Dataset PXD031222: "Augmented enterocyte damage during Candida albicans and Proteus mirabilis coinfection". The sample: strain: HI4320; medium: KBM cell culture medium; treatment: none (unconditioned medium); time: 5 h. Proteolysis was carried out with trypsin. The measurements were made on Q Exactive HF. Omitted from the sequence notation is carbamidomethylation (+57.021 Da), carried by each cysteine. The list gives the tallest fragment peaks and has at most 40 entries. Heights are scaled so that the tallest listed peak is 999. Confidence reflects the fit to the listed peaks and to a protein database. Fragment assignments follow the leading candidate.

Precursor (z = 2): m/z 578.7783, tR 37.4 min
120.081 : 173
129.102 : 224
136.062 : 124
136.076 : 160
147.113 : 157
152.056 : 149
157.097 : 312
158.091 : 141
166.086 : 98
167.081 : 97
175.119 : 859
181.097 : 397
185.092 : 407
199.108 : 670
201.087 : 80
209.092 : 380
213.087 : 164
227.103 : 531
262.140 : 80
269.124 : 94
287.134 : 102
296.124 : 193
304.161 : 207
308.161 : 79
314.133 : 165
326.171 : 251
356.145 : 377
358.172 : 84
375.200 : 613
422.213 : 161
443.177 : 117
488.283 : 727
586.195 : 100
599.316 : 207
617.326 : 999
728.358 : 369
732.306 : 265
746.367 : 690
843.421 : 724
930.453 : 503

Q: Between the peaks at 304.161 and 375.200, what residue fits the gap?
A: The difference is 71.039, which corresponds to alanine (A), residue mass 71.037.

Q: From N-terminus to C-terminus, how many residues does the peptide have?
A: 10 residues in total.

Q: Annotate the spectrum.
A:
175.12,y1
304.16,y2
375.20,y3
488.28,y4
617.33,y5
746.37,y6
843.42,y7
422.21,y7++
930.45,y8
227.10,b2
314.13,b3
158.09,y1-NH3
287.13,y2-NH3
358.17,y3-NH3
599.32,y5-H2O
728.36,y6-H2O
209.09,b2-H2O
296.12,b3-H2O
199.11,a2
157.10,internal PS-CO
167.08,internal PS-H2O
185.09,internal PS
201.09,internal AE
356.15,internal PEE
443.18,internal SPEE

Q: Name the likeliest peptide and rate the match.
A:
#1 EPSPEELAER - near certain

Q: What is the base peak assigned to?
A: Ion: y5. m/z: 617.326. Corresponds to the last 5 residues (ELAER), charge 1+.